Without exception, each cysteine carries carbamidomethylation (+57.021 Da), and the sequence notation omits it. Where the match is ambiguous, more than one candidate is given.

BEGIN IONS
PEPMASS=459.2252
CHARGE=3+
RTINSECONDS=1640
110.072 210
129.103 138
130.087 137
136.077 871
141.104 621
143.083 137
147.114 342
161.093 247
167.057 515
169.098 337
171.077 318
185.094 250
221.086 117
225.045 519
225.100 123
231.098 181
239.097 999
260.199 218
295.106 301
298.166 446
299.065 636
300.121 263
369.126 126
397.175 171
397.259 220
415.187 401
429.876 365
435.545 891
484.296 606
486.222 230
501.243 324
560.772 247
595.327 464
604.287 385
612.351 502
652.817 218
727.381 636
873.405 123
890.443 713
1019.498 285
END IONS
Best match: APSTEYN[Deamidated]QSHIK
Estimated confidence: 98%
Runners-up: none close
Matched intensity: 65%; Backbone bonds with an ion: 10 of 11; Observed mass: 1374.654 Da
Assignments:
110.072: Imm-H
129.103: y1-H2O
130.087: y1-NH3
136.077: Imm-Y
141.104: a2
147.114: y1
169.098: b2
185.094: internal-PS
225.100: internal-SH
231.098: internal-TE
260.199: y2
298.166: y5-NH3++
397.259: y3
415.187: internal-PSTE
435.545: y11+++
484.296: y4
486.222: b5
501.243: y8-H2O++
560.772: y9++
595.327: y5-NH3
604.287: y10++
612.351: y5
652.817: y11++
727.381: y6
890.443: y7

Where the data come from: The sample analysed here came from Homo sapiens. Cleavage enzyme: trypsin. Acquired with HCD fragmentation.